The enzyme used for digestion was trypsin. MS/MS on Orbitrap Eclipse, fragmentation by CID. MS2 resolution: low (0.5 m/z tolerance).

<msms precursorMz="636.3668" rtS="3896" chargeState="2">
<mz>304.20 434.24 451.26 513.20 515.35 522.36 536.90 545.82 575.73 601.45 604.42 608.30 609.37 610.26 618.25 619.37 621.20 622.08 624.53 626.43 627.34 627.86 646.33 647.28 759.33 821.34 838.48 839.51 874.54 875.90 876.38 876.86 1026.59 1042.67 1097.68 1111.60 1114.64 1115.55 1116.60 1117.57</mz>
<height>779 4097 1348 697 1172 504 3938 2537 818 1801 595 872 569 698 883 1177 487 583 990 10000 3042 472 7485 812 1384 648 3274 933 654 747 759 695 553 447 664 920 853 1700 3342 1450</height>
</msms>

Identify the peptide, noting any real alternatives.
(tmtpro)-EPDLPGLAR, probability 0.99

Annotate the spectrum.
626.43 y6; 646.33 b3; 434.24 b1; 838.48 y8; 759.33 b4; 839.51 y8 M+1; 618.25 a3; 647.28 b3 M+1; 1097.68 b8; 1026.59 b7

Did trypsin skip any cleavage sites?
No site was missed.